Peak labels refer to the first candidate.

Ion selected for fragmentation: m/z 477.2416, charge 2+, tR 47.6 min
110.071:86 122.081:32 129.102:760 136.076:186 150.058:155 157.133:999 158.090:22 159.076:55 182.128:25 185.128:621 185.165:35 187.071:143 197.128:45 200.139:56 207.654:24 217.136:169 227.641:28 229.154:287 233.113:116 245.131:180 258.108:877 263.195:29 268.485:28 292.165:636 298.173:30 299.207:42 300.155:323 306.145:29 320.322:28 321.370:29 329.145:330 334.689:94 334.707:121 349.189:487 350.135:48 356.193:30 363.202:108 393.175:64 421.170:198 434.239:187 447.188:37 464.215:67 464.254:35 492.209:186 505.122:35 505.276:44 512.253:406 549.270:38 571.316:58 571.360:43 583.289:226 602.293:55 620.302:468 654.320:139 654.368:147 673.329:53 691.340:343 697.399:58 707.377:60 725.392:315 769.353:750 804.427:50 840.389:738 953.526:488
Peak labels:
| m/z | ion |
|---|---|
| 157.133 | a2 |
| 258.108 | int ADA |
| 769.353 | y7 |
| 840.389 | y8 |
| 292.165 | int YK |
| 185.128 | b2 |
| 349.189 | y3 |
| 512.253 | y4 |
| 329.145 | int ADAA |
| 300.155 | b3 |
| 583.289 | y5 |
| 421.170 | int DAAY |
| 434.239 | int AAYK |
| 136.076 | imm. Y |
| 150.058 | y1 |
| 187.071 | int AD |
| 654.320 | y6 |
| 363.202 | int AYK |
| 200.139 | int KA |
| 159.076 | int AD-CO |
| 804.427 | b8 |
| 306.145 | int AAY |
Hits:
1. IADAAYKAM (near certain, 99%)
Formula: C42H68N10O13S; Explained intensity: 61%; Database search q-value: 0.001; Protein match: Unconventional myosin-Id (MYO1D, O94832); Residues: 81-89; Taxon: Homo sapiens

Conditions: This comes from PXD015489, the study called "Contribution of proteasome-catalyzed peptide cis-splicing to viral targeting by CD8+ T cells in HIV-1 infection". Species: Homo sapiens. Experimental condition: strain: CD4.221 HLA-C*03:03 transfectant; material: B cell line cells; treatment: HIV-1 NL4-3 infection; extract: HLA class I-bound peptides (W6/32 immunoprecipitation). Sample preparation did not include digestion with a protease. Note that the instrument was Orbitrap Fusion Lumos.